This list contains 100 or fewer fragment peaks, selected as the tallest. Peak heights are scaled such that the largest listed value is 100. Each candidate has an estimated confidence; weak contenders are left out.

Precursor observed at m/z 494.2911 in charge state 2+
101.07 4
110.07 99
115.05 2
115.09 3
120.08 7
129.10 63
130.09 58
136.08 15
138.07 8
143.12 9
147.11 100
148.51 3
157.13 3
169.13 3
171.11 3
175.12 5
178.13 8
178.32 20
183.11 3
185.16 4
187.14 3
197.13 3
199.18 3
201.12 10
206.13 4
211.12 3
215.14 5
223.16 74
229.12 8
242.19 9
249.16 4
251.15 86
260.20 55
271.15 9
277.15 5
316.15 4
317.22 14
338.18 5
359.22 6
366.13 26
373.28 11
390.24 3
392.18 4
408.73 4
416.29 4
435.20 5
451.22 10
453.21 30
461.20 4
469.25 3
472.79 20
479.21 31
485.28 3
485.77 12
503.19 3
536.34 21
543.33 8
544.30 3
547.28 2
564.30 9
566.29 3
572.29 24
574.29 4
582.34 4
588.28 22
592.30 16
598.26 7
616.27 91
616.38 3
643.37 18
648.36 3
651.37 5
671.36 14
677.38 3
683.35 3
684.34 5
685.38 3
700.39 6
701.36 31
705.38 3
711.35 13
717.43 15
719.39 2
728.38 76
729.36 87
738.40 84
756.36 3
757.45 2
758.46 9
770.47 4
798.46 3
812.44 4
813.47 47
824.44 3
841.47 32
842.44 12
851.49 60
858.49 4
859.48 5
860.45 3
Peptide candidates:
1) [Carbamyl]-ARPGFVGLK (prob. 0.75)
Peak identities:
m/z 115.05: b1
m/z 120.08: immonium F
m/z 129.10: y1-H2O
m/z 130.09: y1-NH3
m/z 147.11: y1
m/z 242.19: y2-H2O
m/z 260.20: y2
m/z 271.15: b2
m/z 317.22: y3
m/z 359.22: y7^2+
m/z 416.29: y4
m/z 485.28: p-H2O^2+
m/z 485.77: p-NH3^2+
m/z 544.30: a5
m/z 572.29: b5
m/z 643.37: a6
m/z 671.36: b6
m/z 700.39: a7
m/z 717.43: y7
m/z 728.38: b7
m/z 813.47: a8
m/z 824.44: b8-NH3
m/z 841.47: b8

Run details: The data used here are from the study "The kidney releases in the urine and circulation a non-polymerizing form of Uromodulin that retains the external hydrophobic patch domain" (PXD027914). Sample details: organism: Homo sapiens; method: Orbitrap Fusion Lumos, trypsin digest, EThcD. Protein cleavage by trypsin. MS2 fragmentation method: HCD.